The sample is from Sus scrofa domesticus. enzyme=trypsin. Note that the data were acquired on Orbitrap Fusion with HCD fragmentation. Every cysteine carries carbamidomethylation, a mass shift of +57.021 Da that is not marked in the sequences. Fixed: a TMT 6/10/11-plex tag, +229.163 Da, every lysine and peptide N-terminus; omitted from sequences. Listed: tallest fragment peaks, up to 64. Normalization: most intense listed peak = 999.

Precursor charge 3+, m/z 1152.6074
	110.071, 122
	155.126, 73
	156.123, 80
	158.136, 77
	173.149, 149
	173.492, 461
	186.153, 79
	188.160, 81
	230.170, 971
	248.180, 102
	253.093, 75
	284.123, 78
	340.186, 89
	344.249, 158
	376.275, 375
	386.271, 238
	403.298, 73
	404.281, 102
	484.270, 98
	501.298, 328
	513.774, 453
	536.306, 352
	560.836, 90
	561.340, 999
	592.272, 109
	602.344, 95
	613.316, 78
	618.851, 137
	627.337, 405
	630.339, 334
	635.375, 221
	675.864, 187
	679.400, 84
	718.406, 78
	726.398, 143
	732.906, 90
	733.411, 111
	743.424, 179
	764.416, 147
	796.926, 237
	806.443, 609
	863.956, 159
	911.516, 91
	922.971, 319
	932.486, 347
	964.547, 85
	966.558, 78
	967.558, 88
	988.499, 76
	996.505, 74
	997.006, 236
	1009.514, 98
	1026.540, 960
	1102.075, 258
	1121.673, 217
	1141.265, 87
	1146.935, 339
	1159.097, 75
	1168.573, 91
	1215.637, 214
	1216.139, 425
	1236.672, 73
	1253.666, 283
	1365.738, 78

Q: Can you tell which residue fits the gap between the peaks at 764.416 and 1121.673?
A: The residue matching the gap of 357.257 is lysine (K) with a TMT 6/10/11-plex tag, residue mass 357.258.

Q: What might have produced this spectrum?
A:
1) RDELPADLNPLEHDFVEDKEVCK, 99%

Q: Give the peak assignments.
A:
y5++ 561.340
whole tag 230.170
b7+ 1026.540
y9++ 806.443
b7++ 513.774
y16++ isotope 1216.139
b9++ 627.337
y1+ 376.275
y2+ 536.306
y11++ 932.486
precursor-NH3+++ 1146.935
b3+ 630.339
b2+ 501.298
b14++ 922.971
b9+ 1253.666
y14++ 1102.075
b1+ 386.271
b12++ 796.926
y12++ 997.006
y3+ 635.375
y5+ 1121.673
y16++ 1215.637
b10++ 675.864
b4+ 743.424
y10++ 863.956
y4+ 764.416
b4-NH3+ 726.398
y6++ 618.851
immonium H 110.071
y8++ isotope 733.411
internal PLEHD 592.272
b2-NH3+ 484.270
b7-NH3+ 1009.514
a3+ 602.344
b6+ 911.516
y8++ 732.906
internal ELP 340.186
internal PAD 284.123
b3-NH3+ 613.316
y7+ 1365.738
y12-NH3++ 988.499
internal HD 253.093
y15++ 1159.097
b15++ 996.505

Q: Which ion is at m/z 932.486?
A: It is y11++ at m/z 932.486: the last 11 residues (HDFVEDKEVCK), charge 2+.

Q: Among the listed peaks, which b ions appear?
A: b1, b2, b3, b4, b6, b7, b9, b10, b12, b14 and b15.

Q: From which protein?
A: Albumin (ALB, P08835), residues 318 to 340 (shared; other genes: 26).